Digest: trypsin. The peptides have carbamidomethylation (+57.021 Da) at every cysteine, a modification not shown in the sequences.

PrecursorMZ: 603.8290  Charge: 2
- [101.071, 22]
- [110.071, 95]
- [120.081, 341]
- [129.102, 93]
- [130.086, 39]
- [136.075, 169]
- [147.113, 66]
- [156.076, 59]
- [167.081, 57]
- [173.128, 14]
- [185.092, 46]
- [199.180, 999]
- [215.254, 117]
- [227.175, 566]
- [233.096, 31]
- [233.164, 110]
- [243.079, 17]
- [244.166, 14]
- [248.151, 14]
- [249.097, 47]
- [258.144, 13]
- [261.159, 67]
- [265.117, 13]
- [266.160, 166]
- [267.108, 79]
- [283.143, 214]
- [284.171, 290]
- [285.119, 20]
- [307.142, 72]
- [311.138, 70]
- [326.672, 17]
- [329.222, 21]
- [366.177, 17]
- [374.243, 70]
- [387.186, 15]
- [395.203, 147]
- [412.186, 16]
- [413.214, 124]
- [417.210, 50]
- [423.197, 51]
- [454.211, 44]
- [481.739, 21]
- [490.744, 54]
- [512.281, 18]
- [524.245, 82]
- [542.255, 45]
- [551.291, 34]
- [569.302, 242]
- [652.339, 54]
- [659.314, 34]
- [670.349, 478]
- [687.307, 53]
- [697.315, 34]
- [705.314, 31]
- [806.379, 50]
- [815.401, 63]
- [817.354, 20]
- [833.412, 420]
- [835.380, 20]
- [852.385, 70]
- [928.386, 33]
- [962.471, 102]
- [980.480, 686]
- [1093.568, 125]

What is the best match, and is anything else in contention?
ILFYTGVEHK (firm, 99%)

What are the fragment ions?
110.071 = immonium H, 120.081 = immonium F, 129.102 = y1-H2O, 130.086 = y1-NH3, 136.075 = immonium Y, 147.113 = y1, 199.180 = a2, 227.175 = b2, 233.164 = internal-LF-CO, 249.097 = internal-EH-H2O, 258.144 = internal-TGV, 261.159 = internal-LF, 265.117 = internal-YT, 266.160 = y2-H2O, 267.108 = internal-EH, 283.143 = internal-FY-CO, 284.171 = y2, 311.138 = internal-FY, 326.672 = y6-H2O^2, 366.177 = internal-VEH, 374.243 = b3, 387.186 = internal-TGVE, 395.203 = y3-H2O, 412.186 = internal-FYT, 413.214 = y3, 417.210 = y7^2, 423.197 = internal-GVEH, 481.739 = y8-H2O^2, 490.744 = y8^2, 512.281 = y4, 551.291 = y5-H2O, 569.302 = y5, 652.339 = y6-H2O, 670.349 = y6, 815.401 = y7-H2O, 833.412 = y7, 962.471 = y8-H2O, 980.480 = y8, 1093.568 = y9

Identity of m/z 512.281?
Peak m/z 512.281 -> y4: the last 4 residues (VEHK), charge 1+.

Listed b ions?
b2 and b3.

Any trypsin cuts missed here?
Missed cleavages: none.

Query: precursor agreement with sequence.
A theoretical m/z of 603.8295 puts the error at -0.8 ppm.